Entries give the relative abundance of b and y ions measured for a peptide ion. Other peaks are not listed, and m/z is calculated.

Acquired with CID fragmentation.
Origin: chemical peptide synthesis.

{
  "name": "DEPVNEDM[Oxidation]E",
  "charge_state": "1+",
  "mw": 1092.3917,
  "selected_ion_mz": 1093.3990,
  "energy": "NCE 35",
  "data": [[342.130, 3, "b3"], [410.123, 18, "y3"], [441.198, 7, "b4"], [539.165, 11, "y4"], [555.241, 88, "b5"], [653.208, 175, "y5"], [684.284, 86, "b6"], [752.277, 5, "y6"], [799.310, 32, "b7"], [849.329, 999, "y7"], [946.346, 89, "b8"], [978.372, 13, "y8"]]
}

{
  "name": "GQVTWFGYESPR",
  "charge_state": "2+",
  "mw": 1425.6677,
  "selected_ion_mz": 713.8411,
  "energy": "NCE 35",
  "data": [[272.172, 135, "y2"], [285.156, 107, "b3"], [359.204, 338, "y3"], [386.203, 108, "b4"], [428.203, 1, "y7++"], [488.246, 198, "y4"], [521.243, 34, "y8++"], [571.767, 22, "y9++"], [572.283, 233, "b5"], [621.301, 182, "y10++"], [651.310, 166, "y5"], [685.330, 41, "y11++"], [708.331, 502, "y6"], [719.351, 9, "b6"], [776.373, 102, "b7"], [855.400, 999, "y7"], [939.436, 124, "b8"], [1041.479, 496, "y8"], [1068.479, 360, "b9"], [1142.526, 699, "y9"], [1155.510, 195, "b10"], [1241.595, 200, "y10"], [1252.563, 11, "b11"]]
}

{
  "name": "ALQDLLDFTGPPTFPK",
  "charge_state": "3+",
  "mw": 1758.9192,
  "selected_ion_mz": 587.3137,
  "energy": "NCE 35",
  "data": [[185.128, 170, "b2"], [196.121, 4, "y3++"], [244.166, 563, "y2"], [313.187, 159, "b3"], [343.697, 741, "y6++"], [372.208, 277, "y7++"], [391.234, 74, "y3"], [422.732, 305, "y8++"], [428.214, 122, "b4"], [492.282, 43, "y4"], [496.266, 223, "y9++"], [541.298, 477, "b5"], [553.779, 381, "y10++"], [589.334, 6, "y5"], [610.322, 220, "y11++"], [654.382, 523, "b6"], [686.387, 999, "y6"], [724.377, 471, "y13++"], [743.409, 704, "y7"], [769.409, 427, "b7"], [844.456, 226, "y8"], [844.948, 226, "y15++"], [916.477, 387, "b8"], [991.525, 22, "y9"], [1017.525, 286, "b9"], [1074.547, 345, "b10"], [1106.552, 12, "y10"], [1332.720, 26, "y12"]]
}

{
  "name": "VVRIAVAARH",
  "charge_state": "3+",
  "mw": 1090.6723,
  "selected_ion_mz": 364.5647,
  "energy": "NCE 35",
  "data": [[156.077, 128, "y1"], [178.126, 2, "b3++"], [192.111, 37, "y3++"], [199.144, 28, "b2"], [227.630, 386, "y4++"], [270.187, 188, "b5++"], [277.164, 179, "y5++"], [312.178, 120, "y2"], [312.682, 120, "y6++"], [319.721, 139, "b6++"], [355.240, 97, "b7++"], [355.245, 97, "b3"], [369.224, 12, "y7++"], [383.215, 486, "y3"], [447.275, 433, "y8++"], [454.252, 999, "y4"], [468.329, 41, "b4"], [468.809, 538, "b9++"], [496.809, 358, "y9++"], [539.366, 618, "b5"], [553.320, 154, "y5"], [624.358, 11, "y6"], [638.435, 261, "b6"], [709.472, 20, "b7"], [780.509, 3, "b8"]]
}

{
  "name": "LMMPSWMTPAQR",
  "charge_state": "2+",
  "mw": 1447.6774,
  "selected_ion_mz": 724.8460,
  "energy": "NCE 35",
  "data": [[245.132, 107, "b2"], [303.178, 11, "y2"], [352.181, 2, "y6++"], [374.215, 11, "y3"], [376.172, 68, "b3"], [445.221, 9, "y7++"], [471.267, 354, "y4"], [473.225, 17, "b4"], [537.263, 689, "y9++"], [560.257, 39, "b5"], [572.315, 304, "y5"], [602.784, 999, "y10++"], [668.304, 57, "y11++"], [703.356, 321, "y6"], [746.336, 143, "b6"], [877.377, 164, "b7"], [889.435, 118, "y7"], [976.467, 65, "y8"], [978.425, 240, "b8"], [1073.520, 799, "y9"], [1075.477, 21, "b9"], [1146.514, 15, "b10"], [1204.560, 120, "y10"], [1274.573, 28, "b11"], [1335.601, 3, "y11"]]
}

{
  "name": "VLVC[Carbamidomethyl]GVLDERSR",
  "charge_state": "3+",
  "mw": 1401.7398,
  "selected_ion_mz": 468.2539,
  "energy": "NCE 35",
  "data": [[175.119, 5, "y1"], [209.630, 5, "y3++"], [213.160, 103, "b2"], [262.151, 1, "y2"], [274.151, 78, "y4++"], [312.228, 20, "b3"], [331.664, 9, "y5++"], [388.206, 10, "y6++"], [418.252, 14, "y3"], [529.280, 3, "b5"], [546.267, 208, "y9++"], [547.295, 26, "y4"], [571.305, 16, "b10++"], [595.801, 999, "y10++"], [628.349, 3, "b6"], [652.343, 93, "y11++"], [662.322, 1, "y5"], [741.433, 1, "b7"], [775.406, 1, "y6"], [856.460, 15, "b8"], [874.474, 1, "y7"], [985.502, 1, "b9"]]
}

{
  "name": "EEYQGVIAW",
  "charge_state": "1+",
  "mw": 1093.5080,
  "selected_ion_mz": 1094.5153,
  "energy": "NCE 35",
  "data": [[389.218, 4, "y3"], [422.156, 44, "b3"], [488.287, 10, "y4"], [545.308, 27, "y5"], [550.214, 42, "b4"], [607.236, 19, "b5"], [673.367, 101, "y6"], [706.304, 332, "b6"], [819.388, 669, "b7"], [836.430, 115, "y7"], [890.425, 999, "b8"], [965.473, 5, "y8"]]
}

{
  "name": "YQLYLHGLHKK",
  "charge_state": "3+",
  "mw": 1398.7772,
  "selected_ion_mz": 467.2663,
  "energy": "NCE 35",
  "data": [[138.108, 1, "y2++"], [147.113, 91, "y1"], [263.179, 2, "y4++"], [275.208, 339, "y2"], [292.129, 999, "b2"], [360.219, 77, "y6++"], [405.213, 122, "b3"], [412.267, 28, "y3"], [416.761, 161, "y7++"], [494.766, 13, "b8++"], [498.293, 412, "y8++"], [525.351, 24, "y4"], [563.296, 55, "b9++"], [568.277, 18, "b4"], [582.372, 142, "y5"], [618.864, 697, "y10++"], [627.343, 224, "b10++"], [681.361, 17, "b5"], [719.431, 60, "y6"], [818.420, 20, "b6"], [832.515, 23, "y7"], [875.441, 2, "b7"], [988.525, 5, "b8"], [995.578, 4, "y8"], [1108.663, 1, "y9"], [1125.584, 5, "b9"]]
}